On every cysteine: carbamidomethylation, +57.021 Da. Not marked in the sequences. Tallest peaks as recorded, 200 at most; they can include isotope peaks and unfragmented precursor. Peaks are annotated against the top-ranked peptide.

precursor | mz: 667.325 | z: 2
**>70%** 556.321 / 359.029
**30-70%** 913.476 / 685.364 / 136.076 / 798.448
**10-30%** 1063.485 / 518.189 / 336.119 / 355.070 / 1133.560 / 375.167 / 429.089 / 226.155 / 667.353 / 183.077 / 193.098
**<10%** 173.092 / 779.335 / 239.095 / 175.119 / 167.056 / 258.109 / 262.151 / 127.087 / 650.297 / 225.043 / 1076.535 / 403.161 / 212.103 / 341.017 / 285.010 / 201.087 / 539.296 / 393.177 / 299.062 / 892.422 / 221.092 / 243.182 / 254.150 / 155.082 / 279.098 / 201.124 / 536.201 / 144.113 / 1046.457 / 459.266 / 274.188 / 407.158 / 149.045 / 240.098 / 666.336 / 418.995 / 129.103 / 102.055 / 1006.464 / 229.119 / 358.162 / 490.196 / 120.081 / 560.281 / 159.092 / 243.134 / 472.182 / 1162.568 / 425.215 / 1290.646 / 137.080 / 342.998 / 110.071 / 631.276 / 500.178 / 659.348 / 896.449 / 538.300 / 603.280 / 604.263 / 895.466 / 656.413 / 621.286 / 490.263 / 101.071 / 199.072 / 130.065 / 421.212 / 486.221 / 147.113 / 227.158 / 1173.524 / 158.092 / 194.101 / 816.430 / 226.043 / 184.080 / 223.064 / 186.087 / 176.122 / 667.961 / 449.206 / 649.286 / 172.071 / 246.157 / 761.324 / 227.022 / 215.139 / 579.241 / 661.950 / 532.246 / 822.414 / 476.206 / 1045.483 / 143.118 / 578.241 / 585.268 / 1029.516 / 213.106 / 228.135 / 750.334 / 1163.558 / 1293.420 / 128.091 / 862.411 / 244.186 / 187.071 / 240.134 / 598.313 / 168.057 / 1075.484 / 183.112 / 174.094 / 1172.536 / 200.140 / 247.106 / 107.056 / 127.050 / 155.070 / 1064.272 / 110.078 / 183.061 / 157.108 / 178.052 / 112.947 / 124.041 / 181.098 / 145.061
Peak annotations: y1 +R (175.119); y2 +V (274.188); y4 +GQ (459.266); y5 +P (556.321); y6 +E (685.364); y7 +I (798.448); y8 +D (913.476); y9 +Y (1076.535); y10 +G (1133.560); b2 +EA (201.087); b3 +G (258.109); b5 +YD (536.201); b6 +I (649.286); y1-H2O (157.108); y1-NH3 (158.092); y5-NH3 (539.296); y8-H2O (895.466); y8-NH3 (896.449); b2-H2O (183.077); b4-H2O (403.161); b5-H2O (518.189); b6-H2O (631.276); a1 (102.055); a2 (173.092); a6 (621.286); internal-PG-CO (127.087); internal-PG (155.082); internal-GQ (186.087); internal-GY-CO (193.098); internal-QV-CO (200.140); internal-DI-CO (201.124); internal-IE-CO (215.139); internal-GY (221.092); internal-QV (228.135); internal-DI (229.119); internal-IE (243.134); internal-YD (279.098); internal-GYD (336.119); internal-DIE (358.162); internal-AGYD (407.158); internal-GYDI (449.206); immonium Q (101.071); immonium Y (136.076); internal-PG-CO isotope (128.091); immonium Y isotope (137.080); a2 isotope (174.094); y1 isotope (176.122); b2-H2O isotope (184.080); internal-GY-CO isotope (194.101)
Peptide call: EAGYDIEPGQVR
Match probability: 0.99
Calculated monoisotopic mass: 1332.6310 Da
Share of listed intensity explained: 56%
Backbone bonds with an ion: 9 of 11
Stretches of unproven order: E1-A2, G9-Q10

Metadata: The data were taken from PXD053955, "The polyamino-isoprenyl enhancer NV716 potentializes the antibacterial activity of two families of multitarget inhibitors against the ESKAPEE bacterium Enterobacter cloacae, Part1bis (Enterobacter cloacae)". Sample source (organism): Enterobacter cloacae. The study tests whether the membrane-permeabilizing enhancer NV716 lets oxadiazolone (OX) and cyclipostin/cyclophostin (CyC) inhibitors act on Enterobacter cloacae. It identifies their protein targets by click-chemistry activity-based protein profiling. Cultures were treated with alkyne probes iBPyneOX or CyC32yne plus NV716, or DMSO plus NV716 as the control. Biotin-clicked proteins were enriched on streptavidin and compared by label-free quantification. Recorded for this sample: strain: ATCC 23355; material: cell lysate; extract: streptavidin enrichment of click-labelled proteins. Digestion enzyme: trypsin. The spectra were recorded on Q Exactive Plus. Note that fragments of known charge are reported as if singly charged.